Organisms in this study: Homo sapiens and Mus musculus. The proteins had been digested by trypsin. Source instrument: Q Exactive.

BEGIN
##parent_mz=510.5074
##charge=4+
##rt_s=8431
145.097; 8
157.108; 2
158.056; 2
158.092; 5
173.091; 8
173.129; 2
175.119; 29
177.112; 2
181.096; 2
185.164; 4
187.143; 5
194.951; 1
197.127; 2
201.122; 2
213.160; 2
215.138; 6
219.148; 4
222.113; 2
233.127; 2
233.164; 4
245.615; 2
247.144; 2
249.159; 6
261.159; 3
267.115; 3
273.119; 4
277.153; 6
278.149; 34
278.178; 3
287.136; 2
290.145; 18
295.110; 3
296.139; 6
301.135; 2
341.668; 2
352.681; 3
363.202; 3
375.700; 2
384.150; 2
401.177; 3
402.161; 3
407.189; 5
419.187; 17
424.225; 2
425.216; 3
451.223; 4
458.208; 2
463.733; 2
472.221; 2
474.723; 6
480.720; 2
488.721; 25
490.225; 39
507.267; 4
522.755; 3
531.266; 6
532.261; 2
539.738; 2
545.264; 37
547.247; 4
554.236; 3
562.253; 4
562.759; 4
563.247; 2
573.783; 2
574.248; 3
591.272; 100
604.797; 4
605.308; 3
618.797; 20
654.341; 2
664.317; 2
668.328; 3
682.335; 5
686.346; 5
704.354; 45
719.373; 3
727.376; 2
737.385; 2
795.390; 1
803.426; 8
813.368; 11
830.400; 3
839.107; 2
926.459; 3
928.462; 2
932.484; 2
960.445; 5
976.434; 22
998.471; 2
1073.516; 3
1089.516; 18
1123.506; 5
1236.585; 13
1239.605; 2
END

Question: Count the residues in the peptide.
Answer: A total of 17 residues.

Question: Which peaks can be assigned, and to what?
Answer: 175.119 y1, 290.145 y2, 419.187 y3, 490.225 y4, 245.615 y4²⁺, 591.272 y5, 296.139 y5²⁺, 704.354 y6, 352.681 y6²⁺, 803.426 y7, 682.335 b6, 341.668 b6²⁺, 813.368 b7, 407.189 b7²⁺, 976.434 b8, 488.721 b8²⁺, 1089.516 b9, 545.264 b9²⁺, 1236.585 b10, 618.797 b10²⁺, 668.328 b11²⁺, 157.108 y1-H2O, 158.092 y1-NH3, 273.119 y2-NH3, 401.177 y3-H2O, 402.161 y3-NH3, 574.248 y5-NH3, 287.136 y5-H2O²⁺, 686.346 y6-H2O, 932.484 y8-H2O, 605.308 y10-NH3²⁺, 727.376 y12-NH3²⁺, 664.317 b6-H2O, 654.341 a6, 145.097 int TA-CO, 173.091 int TA, 185.164 int VI-CO, 187.143 int IT-CO, 197.127 int IT-H2O, 213.160 int VI, 215.138 int IT, 219.148 int FV-CO, 233.164 int LF-CO, 247.144 int FV, 249.159 int YL-CO, 261.159 int LF, 267.115 int MY-CO, 277.153 int YL, 295.110 int MY

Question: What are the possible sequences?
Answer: KMHGDLMYLFVITAEDR
Certainty: confident, 99%
Next best: -

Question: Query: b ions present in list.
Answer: b6, b7, b8, b9, b10 and b11.

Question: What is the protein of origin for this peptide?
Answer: Clustered mitochondria protein homolog (CLUH, O75153, Homo sapiens), residues 231 to 247; it is shared, with other genes numbering 1.